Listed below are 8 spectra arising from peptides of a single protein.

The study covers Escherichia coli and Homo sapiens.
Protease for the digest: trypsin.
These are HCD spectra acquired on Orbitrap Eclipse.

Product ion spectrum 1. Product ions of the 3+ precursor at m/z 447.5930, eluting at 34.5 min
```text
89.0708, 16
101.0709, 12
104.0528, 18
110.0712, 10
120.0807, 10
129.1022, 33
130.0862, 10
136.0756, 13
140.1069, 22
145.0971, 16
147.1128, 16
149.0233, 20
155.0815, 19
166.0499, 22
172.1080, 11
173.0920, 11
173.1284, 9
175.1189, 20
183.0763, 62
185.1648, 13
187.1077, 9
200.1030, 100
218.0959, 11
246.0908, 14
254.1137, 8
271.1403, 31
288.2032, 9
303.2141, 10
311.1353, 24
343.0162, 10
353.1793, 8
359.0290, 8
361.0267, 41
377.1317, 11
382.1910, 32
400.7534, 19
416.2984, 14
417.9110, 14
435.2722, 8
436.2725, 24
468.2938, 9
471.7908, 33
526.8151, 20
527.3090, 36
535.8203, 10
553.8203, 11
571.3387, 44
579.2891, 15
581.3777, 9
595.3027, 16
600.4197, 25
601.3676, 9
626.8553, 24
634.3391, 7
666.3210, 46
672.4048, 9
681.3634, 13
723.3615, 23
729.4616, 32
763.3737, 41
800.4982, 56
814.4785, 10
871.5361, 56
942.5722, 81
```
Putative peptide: AQAQAAAEK[Propionyl]LRK
Assignment confidence: 0.90
Interpreted peaks: 200.10 [b_2]; 942.57 [y_8]; 183.08 [b_2-NH3]; 800.50 [y_6]; 871.54 [y_7]; 571.34 [y_10++]; 527.31 [y_9-NH3++]; 129.10 [y_1-H2O]; 471.79 [y_8++]; 729.46 [y_5]; 271.14 [b_3]; 600.42 [y_4]; 626.86 [y_11-NH3++]; 436.27 [y_7++]; 526.82 [y_9-H2O++]; 400.75 [y_6++]; 147.11 [y_1]; 416.30 [y_3]; 101.07 [Q immonium]; 172.11 [a_2]; 303.21 [y_2]; 130.09 [y_1-NH3]; 535.82 [y_9++]; 254.11 [b_3-NH3]

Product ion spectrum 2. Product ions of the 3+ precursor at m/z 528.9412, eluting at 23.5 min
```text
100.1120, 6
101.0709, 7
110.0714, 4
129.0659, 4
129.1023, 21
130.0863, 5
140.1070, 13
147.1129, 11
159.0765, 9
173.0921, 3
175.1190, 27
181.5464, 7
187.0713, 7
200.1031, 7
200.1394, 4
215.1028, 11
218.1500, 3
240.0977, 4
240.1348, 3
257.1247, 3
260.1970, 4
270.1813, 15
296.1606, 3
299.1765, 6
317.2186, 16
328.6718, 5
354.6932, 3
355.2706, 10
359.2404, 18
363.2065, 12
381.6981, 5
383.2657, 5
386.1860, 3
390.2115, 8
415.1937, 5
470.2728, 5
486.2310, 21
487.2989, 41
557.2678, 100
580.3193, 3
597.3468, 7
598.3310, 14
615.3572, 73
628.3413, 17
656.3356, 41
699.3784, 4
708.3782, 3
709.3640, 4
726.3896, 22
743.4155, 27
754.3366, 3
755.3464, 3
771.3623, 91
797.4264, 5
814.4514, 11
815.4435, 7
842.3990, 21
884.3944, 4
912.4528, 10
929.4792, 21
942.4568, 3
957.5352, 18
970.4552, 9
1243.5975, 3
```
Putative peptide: REEAAVDAQQQK[Propionyl]R
Assignment confidence: 0.90
Interpreted peaks: 557.27 [b_5]; 771.36 [b_7]; 615.36 [y_4]; 487.30 [y_3]; 656.34 [b_6]; 743.42 [y_5]; 175.12 [y_1]; 726.39 [y_5-NH3]; 842.40 [b_8]; 486.23 [b_4]; 929.48 [y_7]; 359.24 [y_2]; 628.34 [a_6]; 598.33 [y_4-NH3]; 814.45 [y_6]; 215.10 [int(VD)]; 912.45 [y_7-NH3]; 970.46 [b_9]; 159.08 [int(DA-CO)]; 101.07 [Q immonium]; 597.35 [y_4-H2O]; 187.07 [int(DA)]; 200.10 [int(AQ)]; 415.19 [b_3]; 328.67 [b_6++]; 797.43 [y_6-NH3]; 470.27 [y_3-NH3]; 386.19 [b_7++]; 754.34 [b_7-NH3]; 257.12 [int(QQ)]

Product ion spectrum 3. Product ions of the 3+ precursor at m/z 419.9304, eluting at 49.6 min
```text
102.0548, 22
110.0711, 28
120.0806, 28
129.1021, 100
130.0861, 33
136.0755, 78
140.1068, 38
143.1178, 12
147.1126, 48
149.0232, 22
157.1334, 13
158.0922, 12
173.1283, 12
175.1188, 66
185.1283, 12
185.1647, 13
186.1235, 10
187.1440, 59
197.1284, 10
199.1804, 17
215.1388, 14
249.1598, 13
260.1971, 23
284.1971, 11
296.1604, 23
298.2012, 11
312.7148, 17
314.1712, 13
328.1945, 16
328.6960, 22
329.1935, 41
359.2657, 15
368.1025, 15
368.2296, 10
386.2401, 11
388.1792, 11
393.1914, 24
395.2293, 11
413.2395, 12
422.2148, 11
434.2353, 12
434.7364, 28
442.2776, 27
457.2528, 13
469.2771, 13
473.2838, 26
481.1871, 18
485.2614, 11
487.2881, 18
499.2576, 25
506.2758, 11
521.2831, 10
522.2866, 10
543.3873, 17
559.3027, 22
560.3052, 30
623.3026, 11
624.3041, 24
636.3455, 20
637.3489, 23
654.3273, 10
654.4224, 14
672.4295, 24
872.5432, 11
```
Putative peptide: TGKVTVEK[Propionyl]VIK
Assignment confidence: 0.90
Interpreted peaks: 129.10 [y_1-H2O]; 147.11 [y_1]; 130.09 [y_1-NH3]; 672.43 [y_5]; 260.20 [y_2]; 102.05 [E immonium]; 487.29 [b_5]; 543.39 [y_4]; 359.27 [y_3]; 654.42 [y_5-H2O]; 469.28 [b_5-H2O]; 872.54 [y_7]; 386.24 [b_4]; 368.23 [b_4-H2O]

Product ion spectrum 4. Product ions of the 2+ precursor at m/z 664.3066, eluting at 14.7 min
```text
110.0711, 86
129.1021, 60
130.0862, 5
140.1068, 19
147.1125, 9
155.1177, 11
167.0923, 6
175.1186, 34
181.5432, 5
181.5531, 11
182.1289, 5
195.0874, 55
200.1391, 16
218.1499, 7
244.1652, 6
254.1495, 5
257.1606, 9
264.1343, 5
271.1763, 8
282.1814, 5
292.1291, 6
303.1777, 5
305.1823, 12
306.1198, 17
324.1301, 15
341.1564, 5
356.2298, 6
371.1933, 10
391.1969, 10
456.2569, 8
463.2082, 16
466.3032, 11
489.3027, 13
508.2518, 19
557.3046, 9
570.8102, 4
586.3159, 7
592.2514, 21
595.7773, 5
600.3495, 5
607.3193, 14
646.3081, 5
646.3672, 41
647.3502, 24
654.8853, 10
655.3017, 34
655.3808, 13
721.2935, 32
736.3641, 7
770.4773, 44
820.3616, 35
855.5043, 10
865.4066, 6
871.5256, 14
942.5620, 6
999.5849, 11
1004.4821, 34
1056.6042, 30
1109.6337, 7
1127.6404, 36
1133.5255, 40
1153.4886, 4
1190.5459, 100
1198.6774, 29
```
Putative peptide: HGEK[Propionyl]VEEC[Carbamidomethyl]QR
Assignment confidence: 0.90
Interpreted peaks: 1190.55 [y_9]; 110.07 [H immonium]; 195.09 [b_2]; 1133.53 [y_8]; 820.36 [y_6]; 655.30 [p-H2O++]; 1004.48 [y_7]; 175.12 [y_1]; 721.29 [y_5]; 592.25 [y_4]; 508.25 [b_4]; 306.12 [b_3-H2O]; 463.21 [y_3]; 324.13 [b_3]; 607.32 [b_5]; 371.19 [int(GEK[Propionyl])]; 736.36 [b_6]; 167.09 [a_2]; 865.41 [b_7]; 595.78 [y_9++]; 303.18 [y_2]; 1153.49 [b_9]

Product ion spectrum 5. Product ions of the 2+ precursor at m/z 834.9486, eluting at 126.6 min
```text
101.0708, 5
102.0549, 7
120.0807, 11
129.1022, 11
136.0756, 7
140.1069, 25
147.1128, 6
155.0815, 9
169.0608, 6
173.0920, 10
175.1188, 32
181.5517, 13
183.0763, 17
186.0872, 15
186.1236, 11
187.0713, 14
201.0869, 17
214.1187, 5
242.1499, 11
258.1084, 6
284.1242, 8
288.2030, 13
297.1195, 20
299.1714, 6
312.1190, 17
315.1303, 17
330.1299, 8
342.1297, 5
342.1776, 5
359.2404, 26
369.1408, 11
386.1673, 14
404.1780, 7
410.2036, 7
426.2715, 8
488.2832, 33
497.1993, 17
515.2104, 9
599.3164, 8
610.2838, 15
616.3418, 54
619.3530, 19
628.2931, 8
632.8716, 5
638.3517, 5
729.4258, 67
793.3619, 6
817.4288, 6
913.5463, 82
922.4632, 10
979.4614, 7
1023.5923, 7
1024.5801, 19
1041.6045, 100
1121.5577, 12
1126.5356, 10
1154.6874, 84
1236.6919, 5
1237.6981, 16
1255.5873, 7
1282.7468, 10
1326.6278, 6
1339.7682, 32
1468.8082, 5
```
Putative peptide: EAEGQLQK[Propionyl]LQEALR
Assignment confidence: 0.90
Interpreted peaks: 1041.60 [y_8]; 1154.69 [y_9]; 913.55 [y_7]; 729.43 [y_6]; 616.34 [y_5]; 488.28 [y_4]; 175.12 [y_1]; 1339.77 [y_11]; 359.24 [y_3]; 297.12 [int(EGQ-H2O)]; 1024.58 [y_8-NH3]; 497.20 [b_5-H2O]; 201.09 [b_2]; 312.12 [b_3-H2O]; 183.08 [b_2-H2O]; 315.13 [int(EGQ)]; 186.09 [int(GQ)]; 610.28 [b_6-H2O]; 386.17 [int(AEGQ)]; 187.07 [int(EG)]; 288.20 [y_2]; 369.14 [b_4-H2O]; 242.15 [int(QL)]; 1282.75 [y_10]; 173.09 [a_2]; 922.46 [b_8-H2O]; 515.21 [b_5]; 628.29 [b_6]; 426.27 [int(LQK[Propionyl])]; 330.13 [b_3]; 599.32 [y_5-NH3]; 1023.59 [y_8-H2O]; 102.05 [a_1]; 299.17 [int(GQL)]; 169.06 [int(EG-H2O)]; 258.11 [int(QE)]; 101.07 [Q immonium]; 632.87 [y_10-H2O++]; 1468.81 [y_12]

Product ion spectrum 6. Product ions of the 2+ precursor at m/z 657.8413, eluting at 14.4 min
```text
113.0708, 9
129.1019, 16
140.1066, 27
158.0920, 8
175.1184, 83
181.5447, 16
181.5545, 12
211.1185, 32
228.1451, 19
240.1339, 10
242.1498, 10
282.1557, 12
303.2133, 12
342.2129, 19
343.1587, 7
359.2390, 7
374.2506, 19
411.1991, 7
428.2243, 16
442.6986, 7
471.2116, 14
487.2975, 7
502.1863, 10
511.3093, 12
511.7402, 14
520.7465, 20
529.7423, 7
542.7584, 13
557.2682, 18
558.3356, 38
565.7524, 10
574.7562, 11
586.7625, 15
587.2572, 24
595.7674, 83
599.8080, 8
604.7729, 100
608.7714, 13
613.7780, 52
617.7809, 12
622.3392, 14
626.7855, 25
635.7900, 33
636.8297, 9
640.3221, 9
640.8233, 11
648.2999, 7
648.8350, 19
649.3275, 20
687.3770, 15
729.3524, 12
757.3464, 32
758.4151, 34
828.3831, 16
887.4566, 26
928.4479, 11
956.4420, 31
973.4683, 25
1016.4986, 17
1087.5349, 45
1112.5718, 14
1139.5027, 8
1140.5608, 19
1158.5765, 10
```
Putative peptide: ARAEEAEAQK[Propionyl]R
Assignment confidence: 0.90
Interpreted peaks: 175.12 [y_1]; 1087.53 [y_9]; 558.34 [y_4]; 758.42 [y_6]; 757.35 [b_7]; 211.12 [b_2-NH3]; 956.44 [b_9]; 887.46 [y_7]; 649.33 [p-NH3++]; 1140.56 [b_10]; 342.21 [y_2-NH3]; 228.15 [b_2]; 648.84 [p-H2O++]; 557.27 [b_5]; 1016.50 [y_8]; 428.22 [b_4]; 828.38 [b_8]; 687.38 [y_5]; 1112.57 [a_10]; 282.16 [b_3-NH3]; 729.35 [a_7]; 928.45 [a_9]; 158.09 [y_1-NH3]; 411.20 [b_4-NH3]; 487.30 [y_3]; 359.24 [y_2]

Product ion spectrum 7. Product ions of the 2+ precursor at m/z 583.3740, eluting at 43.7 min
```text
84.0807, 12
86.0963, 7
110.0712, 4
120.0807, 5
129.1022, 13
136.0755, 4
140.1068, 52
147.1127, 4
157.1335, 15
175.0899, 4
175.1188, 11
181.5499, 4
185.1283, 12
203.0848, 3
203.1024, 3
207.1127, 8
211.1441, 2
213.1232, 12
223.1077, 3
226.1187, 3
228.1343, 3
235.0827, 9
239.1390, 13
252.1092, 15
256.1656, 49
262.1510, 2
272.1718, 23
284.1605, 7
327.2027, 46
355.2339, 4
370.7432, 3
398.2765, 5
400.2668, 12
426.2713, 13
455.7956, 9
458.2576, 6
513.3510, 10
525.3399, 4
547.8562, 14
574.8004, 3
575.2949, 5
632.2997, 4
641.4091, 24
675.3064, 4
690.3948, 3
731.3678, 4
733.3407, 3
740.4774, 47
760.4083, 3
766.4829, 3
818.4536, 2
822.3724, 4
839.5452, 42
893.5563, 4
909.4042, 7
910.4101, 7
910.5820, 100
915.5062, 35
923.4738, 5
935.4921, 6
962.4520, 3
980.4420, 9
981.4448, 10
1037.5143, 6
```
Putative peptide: AK[Propionyl]AVVQLKPR
Assignment confidence: 0.90
Interpreted peaks: 910.58 [y_8]; 256.17 [b_2]; 740.48 [y_6]; 327.20 [b_3]; 839.55 [y_7]; 641.41 [y_5]; 272.17 [y_2]; 547.86 [y_9++]; 239.14 [b_2-NH3]; 426.27 [b_4]; 400.27 [y_3]; 84.08 [K-NH3 immonium]; 175.12 [y_1]; 513.35 [y_4]; 455.80 [y_8++]; 86.10 [L/I immonium]; 398.28 [a_4]; 525.34 [b_5]; 355.23 [int(K[Propionyl]AV)]; 893.56 [y_8-NH3]; 370.74 [y_6++]; 228.13 [int(VQ)]; 766.48 [b_7]

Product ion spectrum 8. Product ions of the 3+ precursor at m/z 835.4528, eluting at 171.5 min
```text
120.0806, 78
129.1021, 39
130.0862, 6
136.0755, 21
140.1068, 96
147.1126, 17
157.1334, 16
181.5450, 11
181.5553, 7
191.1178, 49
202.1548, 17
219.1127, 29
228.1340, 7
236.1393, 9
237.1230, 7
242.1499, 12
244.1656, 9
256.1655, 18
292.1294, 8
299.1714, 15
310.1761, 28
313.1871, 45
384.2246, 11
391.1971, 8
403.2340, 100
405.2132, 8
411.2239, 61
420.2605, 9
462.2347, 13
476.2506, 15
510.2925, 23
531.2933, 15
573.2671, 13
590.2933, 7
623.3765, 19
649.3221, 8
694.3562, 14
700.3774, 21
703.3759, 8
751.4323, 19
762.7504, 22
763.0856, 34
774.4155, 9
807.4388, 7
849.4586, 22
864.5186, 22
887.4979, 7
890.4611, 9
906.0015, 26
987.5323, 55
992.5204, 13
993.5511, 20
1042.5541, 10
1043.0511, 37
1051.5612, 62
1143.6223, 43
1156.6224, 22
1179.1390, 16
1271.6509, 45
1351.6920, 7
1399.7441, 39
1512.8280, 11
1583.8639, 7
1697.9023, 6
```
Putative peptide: FAK[Propionyl]QYINAIKDYELQLVTYK
Assignment confidence: 0.90
Interpreted peaks: 403.23 [b_3]; 120.08 [F immonium]; 1051.56 [y_17++]; 411.22 [y_3]; 987.53 [y_16++]; 191.12 [a_2]; 1271.65 [y_10]; 313.19 [int(K[Propionyl]Q)]; 1143.62 [y_18++]; 129.10 [y_1-H2O]; 1399.74 [y_11]; 1043.05 [y_17-NH3++]; 763.09 [y_18+++ 13C]; 219.11 [b_2]; 310.18 [y_2]; 906.00 [y_15++]; 510.29 [y_4]; 762.75 [y_18+++]; 864.52 [y_7]; 1156.62 [y_9]; 849.46 [y_14++]; 136.08 [Y immonium]; 700.38 [y_11++]; 623.38 [y_5]; 751.43 [y_6]; 256.17 [int(AK[Propionyl])]; 147.11 [y_1]; 1179.14 [y_19++]; 299.17 [int(INA)]; 531.29 [b_4]; 476.25 [int(K[Propionyl]QY)]; 694.36 [b_5]; 992.52 [b_8]; 462.23 [int(YINA)]; 242.15 [int(LQ)]; 1512.83 [y_12]; 384.22 [int(AK[Propionyl]Q)]; 1042.55 [y_17-H2O++]; 405.21 [int(QYI)]; 391.20 [int(YIN)]; 292.13 [int(QY)]; 807.44 [b_6]; 228.13 [int(IN)]; 1583.86 [y_13]; 130.09 [y_1-NH3]; 1697.90 [y_14]

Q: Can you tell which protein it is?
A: Plectin (PLEC, Q15149, Homo sapiens).